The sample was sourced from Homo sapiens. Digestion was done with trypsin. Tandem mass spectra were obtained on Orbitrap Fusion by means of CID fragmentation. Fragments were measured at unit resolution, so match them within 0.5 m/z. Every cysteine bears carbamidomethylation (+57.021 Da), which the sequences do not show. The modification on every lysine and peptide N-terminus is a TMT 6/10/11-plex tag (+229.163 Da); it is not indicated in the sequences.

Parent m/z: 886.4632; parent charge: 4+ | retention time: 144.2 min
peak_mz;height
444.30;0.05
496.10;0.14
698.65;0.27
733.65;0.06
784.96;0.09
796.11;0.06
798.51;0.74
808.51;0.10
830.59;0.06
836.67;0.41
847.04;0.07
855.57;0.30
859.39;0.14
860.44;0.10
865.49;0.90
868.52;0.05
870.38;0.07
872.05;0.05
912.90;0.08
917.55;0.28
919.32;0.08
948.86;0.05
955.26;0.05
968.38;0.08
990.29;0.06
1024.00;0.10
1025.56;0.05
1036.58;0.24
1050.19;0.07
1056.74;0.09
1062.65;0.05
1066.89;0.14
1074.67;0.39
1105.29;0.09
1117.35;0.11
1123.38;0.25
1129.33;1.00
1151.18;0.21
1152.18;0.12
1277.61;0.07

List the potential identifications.
DEGNYLDDALVRQDAQDLYEAGEKK
Match confidence: almost certain, 99%
Other possibilities: -

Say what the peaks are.
496.10: y5^2
698.65: y8^2
733.65: y2
796.11: b12^2
798.51: y17^3
808.51: b5
836.67: y18^3
855.57: y11^2
912.90: y12^2
917.55: b14^2
1024.00: y23^3
1036.58: b7
1056.74: b24^3
1066.89: y24^3
1074.67: b17^2
1123.38: a8